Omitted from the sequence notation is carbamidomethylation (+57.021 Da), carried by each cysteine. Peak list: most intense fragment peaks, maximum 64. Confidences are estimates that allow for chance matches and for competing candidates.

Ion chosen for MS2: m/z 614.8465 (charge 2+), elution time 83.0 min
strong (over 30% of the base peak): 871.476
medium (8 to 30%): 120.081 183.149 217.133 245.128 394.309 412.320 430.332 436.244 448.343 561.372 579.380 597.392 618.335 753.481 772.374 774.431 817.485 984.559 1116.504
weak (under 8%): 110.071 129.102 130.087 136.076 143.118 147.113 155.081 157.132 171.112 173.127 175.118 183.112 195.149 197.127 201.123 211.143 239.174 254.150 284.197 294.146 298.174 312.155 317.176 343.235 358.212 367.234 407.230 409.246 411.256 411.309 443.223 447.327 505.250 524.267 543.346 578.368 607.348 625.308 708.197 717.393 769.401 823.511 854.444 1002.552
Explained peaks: y1 +R (175.118), y4 +SGW (505.250), y5 +L (618.335), y7 +GV (774.431), y8 +P (871.476), y8^2+ (436.244), y9 +L (984.559), b2 +FP (245.128), b3 +L (358.212), y8-NH3 (854.444), a2 (217.133), internal PG (155.081), internal LS-CO (173.127), internal LS-H2O (183.112), internal PL-CO (183.149), internal LS (201.123), internal PL (211.143), internal PGV (254.150), internal LPGV (367.234), immonium F (120.081)
Potential peptides: {"FPLPGVLSGWR": 0.99}
PTMs: none
Molecular formula: C60H89N15O13
Intensity explained: 48%
Bond coverage: 6 of 10
Protein's organism: Apis mellifera
Observed mass: 1227.678 Da
Residues whose order the peaks leave open: F1-P2, G5-V6, S8-W10

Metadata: This sample is of Apis mellifera origin. The digest was prepared with trypsin. Mass spectrometer: Q Exactive.